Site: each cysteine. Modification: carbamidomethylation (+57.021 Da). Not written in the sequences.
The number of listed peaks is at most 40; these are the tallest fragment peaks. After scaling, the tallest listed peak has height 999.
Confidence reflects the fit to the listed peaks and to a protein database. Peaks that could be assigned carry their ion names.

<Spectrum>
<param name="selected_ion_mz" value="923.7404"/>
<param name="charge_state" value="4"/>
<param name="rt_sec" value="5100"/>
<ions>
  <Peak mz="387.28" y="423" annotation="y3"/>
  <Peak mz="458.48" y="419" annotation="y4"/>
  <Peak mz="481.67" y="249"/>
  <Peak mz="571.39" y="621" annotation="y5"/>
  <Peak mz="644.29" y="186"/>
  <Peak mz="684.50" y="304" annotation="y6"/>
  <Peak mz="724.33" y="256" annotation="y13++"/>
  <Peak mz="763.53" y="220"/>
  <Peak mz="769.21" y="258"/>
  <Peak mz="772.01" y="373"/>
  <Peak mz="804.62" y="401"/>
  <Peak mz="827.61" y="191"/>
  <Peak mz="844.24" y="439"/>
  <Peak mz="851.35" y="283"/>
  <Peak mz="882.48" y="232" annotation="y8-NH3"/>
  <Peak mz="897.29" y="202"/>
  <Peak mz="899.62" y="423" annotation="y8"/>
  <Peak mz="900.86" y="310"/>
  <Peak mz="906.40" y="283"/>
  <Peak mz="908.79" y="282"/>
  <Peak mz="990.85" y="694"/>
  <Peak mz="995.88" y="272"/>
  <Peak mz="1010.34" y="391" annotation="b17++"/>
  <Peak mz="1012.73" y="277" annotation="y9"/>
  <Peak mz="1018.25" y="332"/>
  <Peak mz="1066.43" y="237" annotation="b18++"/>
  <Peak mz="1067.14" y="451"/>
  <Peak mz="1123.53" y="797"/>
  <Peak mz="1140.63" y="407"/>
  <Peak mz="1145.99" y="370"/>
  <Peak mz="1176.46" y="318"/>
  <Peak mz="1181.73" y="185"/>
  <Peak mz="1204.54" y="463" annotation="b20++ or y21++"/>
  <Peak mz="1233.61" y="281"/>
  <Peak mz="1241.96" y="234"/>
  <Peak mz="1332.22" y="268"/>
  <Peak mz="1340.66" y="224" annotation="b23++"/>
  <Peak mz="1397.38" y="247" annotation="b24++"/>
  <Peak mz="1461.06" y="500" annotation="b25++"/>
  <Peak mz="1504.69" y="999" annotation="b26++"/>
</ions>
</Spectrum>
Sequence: IIHQDGYSLEECLEFIAIIYGNTLQSILAIVR
How sure: 90%
Precursor error: -0.2 ppm
Matched intensity: 42%

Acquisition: The sample comes from Rattus norvegicus. The sample: strain: Brown Norway; material: retina. The sample was digested using trypsin. Instrument: LTQ Orbitrap Velos. Fragment m/z values are accurate only to about 0.5.